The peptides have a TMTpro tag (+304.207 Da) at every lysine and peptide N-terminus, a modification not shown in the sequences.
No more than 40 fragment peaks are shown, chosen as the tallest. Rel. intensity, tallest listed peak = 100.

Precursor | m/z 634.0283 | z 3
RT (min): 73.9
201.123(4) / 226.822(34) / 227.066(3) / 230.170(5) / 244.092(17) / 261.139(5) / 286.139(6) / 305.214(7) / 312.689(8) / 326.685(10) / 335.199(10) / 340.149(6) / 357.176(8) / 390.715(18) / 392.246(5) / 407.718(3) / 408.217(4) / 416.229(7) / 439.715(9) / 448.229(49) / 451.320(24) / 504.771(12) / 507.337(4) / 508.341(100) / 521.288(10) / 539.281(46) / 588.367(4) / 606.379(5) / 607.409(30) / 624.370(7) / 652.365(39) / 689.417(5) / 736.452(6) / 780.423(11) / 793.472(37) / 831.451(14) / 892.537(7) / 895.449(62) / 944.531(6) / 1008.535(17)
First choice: SM[+15.9949]IQDLVGEVGK 99%
Theoretical neutral mass: 1899.0632 Da
Error: -0.1 ppm
Explained intensity: 68%
Backbone bonds with an ion: 11 of 11
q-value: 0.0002
Protein match: Acetylornithine/succinyldiaminopimelate aminotransferase (argD, Q6MRF9)
Protein's organism: Bdellovibrio bacteriovorus
Observed mass: 1899.063 Da
Order not fixed by the main ion series: none
Fragment annotation:
- 244.092: internal-QD
- 286.139: internal-VGE
- 305.214: whole tag
- 357.176: internal-IQD
- 392.246: b1
- 451.320: y1
- 508.341: y2
- 539.281: b2
- 588.367: b3-64
- 607.409: y3
- 624.370: a3
- 652.365: b3
- 736.452: y4
- 780.423: b4
- 793.472: y5
- 831.451: b5-64
- 892.537: y6
- 895.449: b5
- 944.531: b6-64
- 1008.535: b6

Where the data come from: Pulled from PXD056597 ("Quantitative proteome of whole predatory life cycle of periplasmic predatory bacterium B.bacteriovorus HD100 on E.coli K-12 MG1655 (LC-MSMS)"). The sample was prepared from Bdellovibrio bacteriovorus HD100. Proteolysis was carried out with trypsin. The mass spectrometer was Orbitrap Fusion Lumos.